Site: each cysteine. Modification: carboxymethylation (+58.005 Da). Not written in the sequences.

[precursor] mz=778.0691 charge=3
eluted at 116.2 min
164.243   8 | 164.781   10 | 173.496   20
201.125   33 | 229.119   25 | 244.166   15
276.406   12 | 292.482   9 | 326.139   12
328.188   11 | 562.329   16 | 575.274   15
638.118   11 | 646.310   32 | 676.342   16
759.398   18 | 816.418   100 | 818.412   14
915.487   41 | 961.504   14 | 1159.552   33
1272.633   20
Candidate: DLGQYVSVVVLDEVGLAEDSPK
Confidence: confident, 99%
Chemical formula: C103H166N24O37; Theoretical neutral mass: 2331.1846 Da; Explained intensity: 77%; Bonds covered: 11 of 21; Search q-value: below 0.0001; Protein match: E3 ubiquitin-protein ligase RNF213 (Rnf213, E9Q555); Protein positions: 2794-2815; Protein's organism: Mus musculus
Peaks accounted for:
  201.125 a(2)
  229.119 b(2)
  244.166 y(2)
  328.188 internal-VLD
  575.274 y(5)
  646.310 y(6)
  676.342 b(6)
  759.398 y(7)
  816.418 y(8)
  915.487 y(9)
  961.504 b(9)
  1159.552 y(11)
  1272.633 y(12)

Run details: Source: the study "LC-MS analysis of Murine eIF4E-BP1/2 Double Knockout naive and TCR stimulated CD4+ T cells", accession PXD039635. Sampled organism(s): Mus musculus. Sample details: material: CD4+ T cells. Protease used: trypsin. The mass spectrometer was Orbitrap Fusion.